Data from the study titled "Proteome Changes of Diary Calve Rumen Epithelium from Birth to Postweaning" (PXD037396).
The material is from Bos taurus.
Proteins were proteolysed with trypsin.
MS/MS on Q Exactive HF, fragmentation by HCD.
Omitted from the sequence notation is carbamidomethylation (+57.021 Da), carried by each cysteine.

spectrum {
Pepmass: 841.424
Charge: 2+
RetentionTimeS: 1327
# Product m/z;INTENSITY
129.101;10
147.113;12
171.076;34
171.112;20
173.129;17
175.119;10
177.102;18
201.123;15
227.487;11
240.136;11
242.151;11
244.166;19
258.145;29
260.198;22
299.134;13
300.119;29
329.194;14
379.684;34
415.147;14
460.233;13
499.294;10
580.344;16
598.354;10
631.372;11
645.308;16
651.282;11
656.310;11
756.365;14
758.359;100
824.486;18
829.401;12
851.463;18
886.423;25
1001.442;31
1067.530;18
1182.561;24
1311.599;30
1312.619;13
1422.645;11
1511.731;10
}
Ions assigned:
  147.113 y1 +K
  260.198 y2 +L
  631.372 y5 +KQD
  851.463 y7 +GY
  1067.530 y9 +SE
  1182.561 y10 +D
  1311.599 y11 +E
  656.310 y11++
  1511.731 y13 +SL
  756.365 y13++
  171.112 b2 +VA
  258.145 b3 +S
  1422.645 b13
  129.101 y1-H2O
  240.136 b3-H2O
  645.308 b12-H2O++
Candidate peptides:
- VASLEDSEGYKQDLK (prob. 0.90)
Mods: none; Elemental formula: C72H116N18O28; Monoisotopic mass: 1680.8206 Da; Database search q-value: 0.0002; Protein: Cytoskeleton associated protein 4 (CKAP4, F1ME65); Residues: 263-277; Taxon: Bos taurus; Stretches of unproven order: V1-A2, S7-E8, G9-Y10, K11-D13